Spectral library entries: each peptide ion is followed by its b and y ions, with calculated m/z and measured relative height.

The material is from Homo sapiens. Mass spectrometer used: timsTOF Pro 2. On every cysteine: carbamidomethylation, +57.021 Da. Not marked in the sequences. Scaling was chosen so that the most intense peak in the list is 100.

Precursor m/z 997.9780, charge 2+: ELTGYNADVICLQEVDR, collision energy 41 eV
518.257,100% = y4
759.400,96% = y6
919.430,96% = y7
389.214,83% = y3
564.266,68% = b5
749.346,68% = b7
646.315,67% = y5
1246.610,60% = y10
1032.514,58% = y8
290.146,56% = y2
1317.647,56% = y11
1431.690,55% = y12
864.373,45% = b8
344.182,43% = b3
1477.699,43% = b13
963.442,42% = b9
1131.583,25% = y9
678.309,16% = b6
1076.526,12% = b10

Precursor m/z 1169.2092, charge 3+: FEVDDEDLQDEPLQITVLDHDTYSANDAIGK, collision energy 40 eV
277.118,100% = b2
1450.693,100% = y26++
1208.087,92% = y22++
1328.659,88% = y24++
388.255,87% = y4
606.241,85% = b5
703.813,81% = y13++
860.413,79% = y16++
850.310,71% = b7
491.214,67% = b4
1086.053,64% = y20++
916.955,62% = y17++
963.394,60% = b8
376.187,47% = b3
1091.453,28% = b9

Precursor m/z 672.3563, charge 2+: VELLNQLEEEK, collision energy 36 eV
342.202,100% = b3
534.241,71% = y4
889.426,58% = y7
775.383,48% = y6
229.118,44% = b2
1115.594,43% = y9
405.198,25% = y3
647.325,10% = y5
1002.510,9% = y8

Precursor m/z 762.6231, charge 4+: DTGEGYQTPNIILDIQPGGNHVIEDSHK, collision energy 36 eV
645.315,100% = y12++
879.942,56% = y16++
709.345,42% = y13++
284.172,39% = y2
482.746,29% = y8++
823.400,28% = y15++
751.289,26% = b7
1098.574,25% = y20++
568.278,24% = y10++
765.887,24% = y14++
615.273,23% = y5
1063.433,21% = b10
596.789,21% = y11++
460.167,20% = b5
949.390,20% = b9
852.337,20% = b8
1176.517,20% = b11
403.146,18% = b4
623.231,17% = b6
371.204,13% = y3
728.357,12% = y6
1135.549,12% = y10
827.426,12% = y7
1289.623,9% = y12
964.485,8% = y8
936.484,8% = y17++
1289.601,8% = b12
993.026,7% = y18++

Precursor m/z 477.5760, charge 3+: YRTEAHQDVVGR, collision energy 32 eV
430.277,100% = y4
320.172,92% = b2
1001.444,87% = b8
545.304,79% = y5
621.299,78% = b5
550.262,65% = b4
758.358,65% = b6
443.712,63% = b7++
673.363,52% = y6
556.278,51% = y10++
501.225,24% = b8++

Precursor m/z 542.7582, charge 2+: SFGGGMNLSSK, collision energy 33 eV
850.409,100% = y9
548.304,93% = y5
234.145,75% = y2
434.261,66% = y4
793.387,66% = y8
321.177,55% = y3
736.366,41% = y7
764.340,38% = b8
997.477,28% = y10
851.372,27% = b9

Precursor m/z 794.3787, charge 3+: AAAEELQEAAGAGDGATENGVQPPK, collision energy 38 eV
341.218,100% = y3
585.288,51% = b6
244.166,47% = y2
214.119,42% = b3
343.161,36% = b4
472.204,35% = b5
713.346,35% = b7
625.367,34% = y6
1084.509,29% = y22++
969.500,29% = y9
984.463,27% = b10
1041.485,26% = b11
842.389,21% = b8
868.452,12% = y8
1212.585,8% = y12
913.426,6% = b9

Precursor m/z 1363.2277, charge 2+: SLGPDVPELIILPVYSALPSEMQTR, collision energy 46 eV
569.293,100% = b6
908.472,83% = b9
848.393,68% = y7
1134.641,60% = b11
1247.725,54% = b12
535.266,46% = y4
1021.556,41% = b10
795.388,24% = b8
1119.546,13% = y10
1478.731,10% = y13

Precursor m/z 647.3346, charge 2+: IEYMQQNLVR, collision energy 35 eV
888.472,100% = y7
387.271,71% = y3
537.238,67% = b4
1051.535,60% = y8
629.373,59% = y5
406.197,57% = b3
501.314,48% = y4
757.432,40% = y6
665.296,38% = b5
1180.578,26% = y9
243.134,16% = b2

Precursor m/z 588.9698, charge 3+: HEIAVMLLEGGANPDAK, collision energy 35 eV
430.230,100% = y4
681.339,99% = b6
267.109,88% = b2
858.395,85% = y9
218.150,83% = y2
672.331,70% = y7
971.479,67% = y10
547.289,60% = b10++
668.340,58% = b13++
550.298,57% = b5
615.310,47% = y6
544.273,45% = y5
729.353,45% = y8
907.507,42% = b8
794.423,36% = b7
451.230,27% = b4
380.193,20% = b3

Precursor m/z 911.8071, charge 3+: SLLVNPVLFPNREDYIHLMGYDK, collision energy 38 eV
949.449,100% = y15++
201.123,56% = b2
314.207,53% = b3
726.349,50% = y6
1104.051,47% = y18++
1161.073,44% = y19++
1055.525,41% = y17++
527.319,40% = b5
1210.607,21% = y20++
879.465,8% = b15++
1126.598,7% = b19++